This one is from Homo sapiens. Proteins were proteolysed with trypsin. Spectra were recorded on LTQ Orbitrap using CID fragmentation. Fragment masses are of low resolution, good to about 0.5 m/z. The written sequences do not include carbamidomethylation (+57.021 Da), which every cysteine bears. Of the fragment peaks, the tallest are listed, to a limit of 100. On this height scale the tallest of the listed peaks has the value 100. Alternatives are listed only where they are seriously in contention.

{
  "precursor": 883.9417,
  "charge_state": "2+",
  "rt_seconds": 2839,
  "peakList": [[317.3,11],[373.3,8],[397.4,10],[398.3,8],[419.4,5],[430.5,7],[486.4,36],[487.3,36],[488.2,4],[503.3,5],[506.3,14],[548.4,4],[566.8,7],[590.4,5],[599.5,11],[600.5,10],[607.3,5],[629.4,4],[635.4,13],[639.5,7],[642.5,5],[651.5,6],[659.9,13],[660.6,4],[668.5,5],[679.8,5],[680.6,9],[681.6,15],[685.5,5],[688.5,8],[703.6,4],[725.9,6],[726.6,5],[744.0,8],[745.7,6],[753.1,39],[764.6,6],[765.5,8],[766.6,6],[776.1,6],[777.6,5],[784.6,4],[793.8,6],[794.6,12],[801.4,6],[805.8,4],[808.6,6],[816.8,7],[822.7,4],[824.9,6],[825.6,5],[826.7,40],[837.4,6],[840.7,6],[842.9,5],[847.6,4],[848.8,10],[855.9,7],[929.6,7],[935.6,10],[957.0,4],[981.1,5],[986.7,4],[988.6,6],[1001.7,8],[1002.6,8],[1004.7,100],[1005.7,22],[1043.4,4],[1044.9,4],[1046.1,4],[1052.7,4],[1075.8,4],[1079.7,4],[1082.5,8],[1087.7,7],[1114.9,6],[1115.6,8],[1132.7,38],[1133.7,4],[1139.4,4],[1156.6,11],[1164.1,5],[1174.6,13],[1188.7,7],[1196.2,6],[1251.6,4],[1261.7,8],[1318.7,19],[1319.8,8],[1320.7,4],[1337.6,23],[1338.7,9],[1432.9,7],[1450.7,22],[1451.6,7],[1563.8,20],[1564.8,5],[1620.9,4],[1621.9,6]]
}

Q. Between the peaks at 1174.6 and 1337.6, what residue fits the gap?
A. A gap of 163.0 fits tyrosine (Y), residue mass 163.1.

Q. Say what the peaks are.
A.
y3+ 317.3
y7++ 397.4
y4+ 430.5
b4+ 506.3
y10++ 566.8
a5+ 607.3
b5+ 635.4
y12++ 659.9
y6+ 680.6
y13++ 753.1
y14++ 826.7
y9-H2O+ 986.7
y9+ 1004.7
y9+ iso1 1005.7
y10-NH3+ 1115.6
y10+ 1132.7
y10+ iso1 1133.7
b10-H2O+ 1156.6
b10+ 1174.6
y11+ 1261.7
y12+ 1318.7
b11+ 1337.6
b11+ iso1 1338.7
b12+ 1450.7
b12+ iso1 1451.6
b13+ 1563.8
b13+ iso1 1564.8
b14+ 1620.9

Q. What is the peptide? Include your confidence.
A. DFWGEKPNLSYIIGK
ID confidence: 90%

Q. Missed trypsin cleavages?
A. No site was missed.